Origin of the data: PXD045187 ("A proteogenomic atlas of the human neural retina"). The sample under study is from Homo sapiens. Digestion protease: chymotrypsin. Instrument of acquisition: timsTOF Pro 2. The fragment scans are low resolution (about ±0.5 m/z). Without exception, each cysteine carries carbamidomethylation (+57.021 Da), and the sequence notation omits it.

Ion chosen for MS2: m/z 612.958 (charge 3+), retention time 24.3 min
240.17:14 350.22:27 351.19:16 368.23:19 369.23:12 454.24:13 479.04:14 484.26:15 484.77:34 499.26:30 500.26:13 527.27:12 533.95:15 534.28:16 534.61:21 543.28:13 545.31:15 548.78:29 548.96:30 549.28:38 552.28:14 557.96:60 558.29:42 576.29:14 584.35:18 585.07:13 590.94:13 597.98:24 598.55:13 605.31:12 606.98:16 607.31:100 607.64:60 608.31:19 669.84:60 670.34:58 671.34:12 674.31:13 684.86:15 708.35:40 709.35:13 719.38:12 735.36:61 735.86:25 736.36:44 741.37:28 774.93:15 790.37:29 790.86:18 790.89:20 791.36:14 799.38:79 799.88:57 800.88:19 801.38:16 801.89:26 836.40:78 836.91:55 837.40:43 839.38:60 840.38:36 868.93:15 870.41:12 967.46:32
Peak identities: {"240.17": "b2", "350.22": "b3-H2O", "368.23": "b3", "484.26": "y8 2+", "499.26": "b4", "500.26": "b4 M+1", "548.96": "y9 2+", "557.96": "b14 3+", "584.35": "a5", "607.31": "parent-H2O 3+", "669.84": "y11 2+", "708.35": "y6", "709.35": "y6 M+1", "735.36": "y12 2+", "741.37": "b6", "799.38": "y13 2+", "801.38": "b13 2+", "836.40": "b14 2+", "839.38": "y7", "840.38": "y7 M+1", "870.41": "b7", "967.46": "y8"}
Likeliest peptide: (pyro)-QKQMIEEKMERDAAF
Conf.: near certain, 99%
PTMs: cyclisation to pyroglutamate on the N-terminus
Calculated monoisotopic mass: 1835.8546 Da
Intensity explained: 46%
Neutral mass: 1835.852 Da